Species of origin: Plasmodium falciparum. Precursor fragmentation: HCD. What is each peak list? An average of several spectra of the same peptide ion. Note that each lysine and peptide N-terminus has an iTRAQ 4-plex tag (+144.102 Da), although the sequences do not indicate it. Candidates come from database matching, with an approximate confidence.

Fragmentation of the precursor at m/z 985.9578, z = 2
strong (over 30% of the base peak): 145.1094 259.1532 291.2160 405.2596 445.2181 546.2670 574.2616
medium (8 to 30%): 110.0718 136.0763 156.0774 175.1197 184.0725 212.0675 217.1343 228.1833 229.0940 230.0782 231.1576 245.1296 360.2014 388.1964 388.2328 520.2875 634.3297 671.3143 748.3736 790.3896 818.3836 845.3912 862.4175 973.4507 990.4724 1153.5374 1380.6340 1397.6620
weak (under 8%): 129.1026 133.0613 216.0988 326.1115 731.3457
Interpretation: NEGEPFYQNNNDNK, 99%
Mods: only the fixed ones | Stretches of unproven order: none
Peak annotations:
- 574.2616: b4
- 405.2596: y2
- 291.2160: y1
- 145.1094: intact tag
- 259.1532: b1
- 546.2670: a4
- 445.2181: b3
- 388.1964: b2
- 1397.6620: y10
- 862.4175: y6
- 229.0940: int. NN
- 136.0763: imm. Y
- 388.2328: y2-17
- 748.3736: y5
- 520.2875: y3
- 973.4507: y7-17
- 1380.6340: y10-17
- 818.3836: b6
- 1153.5374: y8
- 671.3143: b5
- 845.3912: y6-17
- 360.2014: a2
- 245.1296: int. PF
- 634.3297: y4
- 990.4724: y7
- 217.1343: int. PF-28
- 231.1576: a1
- 790.3896: a6
- 230.0782: int. ND
- 731.3457: y5-17